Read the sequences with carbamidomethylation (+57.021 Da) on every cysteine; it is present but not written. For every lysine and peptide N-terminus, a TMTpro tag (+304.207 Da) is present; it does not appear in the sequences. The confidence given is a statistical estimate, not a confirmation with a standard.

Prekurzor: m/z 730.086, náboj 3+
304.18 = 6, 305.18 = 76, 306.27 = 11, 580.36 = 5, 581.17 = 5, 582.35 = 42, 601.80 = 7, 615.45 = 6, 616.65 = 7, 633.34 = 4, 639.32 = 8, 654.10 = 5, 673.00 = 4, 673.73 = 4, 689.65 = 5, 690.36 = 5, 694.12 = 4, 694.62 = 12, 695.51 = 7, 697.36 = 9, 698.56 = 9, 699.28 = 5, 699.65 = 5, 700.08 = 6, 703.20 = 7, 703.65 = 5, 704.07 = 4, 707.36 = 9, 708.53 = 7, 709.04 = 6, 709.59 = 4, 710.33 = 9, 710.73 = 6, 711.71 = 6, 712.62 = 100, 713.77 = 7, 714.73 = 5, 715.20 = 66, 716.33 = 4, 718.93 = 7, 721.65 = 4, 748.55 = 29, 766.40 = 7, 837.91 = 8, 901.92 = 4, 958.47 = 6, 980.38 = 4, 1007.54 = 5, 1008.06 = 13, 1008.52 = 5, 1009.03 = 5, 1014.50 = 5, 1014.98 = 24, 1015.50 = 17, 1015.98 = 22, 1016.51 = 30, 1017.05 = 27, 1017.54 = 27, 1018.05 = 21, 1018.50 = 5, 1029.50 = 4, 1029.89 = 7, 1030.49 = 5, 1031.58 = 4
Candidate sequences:
  KRHEQEQEQLVR | 0.90
Mods: only the fixed ones
Elemental formula: C81[13C]14H160N26[15N]4O28
Share of listed intensity explained: 4%
Cleavages seen: 4 of 11
Source protein: Multifunctional 2-oxoglutarate metabolism enzyme (KY5_5413c, A0A291QFE9)
Location: 1245-1256
Explained peaks: y8 = 1029.50; b6 2+ = 709.04; b8 2+ = 837.91; b11 2+ = 1008.06

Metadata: This one is from Streptomyces formicae. Sample conditions: material: whole-cell biomass; medium: SFM agar; time: 5 days growth. Protein cleavage by trypsin. Acquired on Orbitrap Eclipse with CID. Fragment m/z values are accurate only to about 0.5.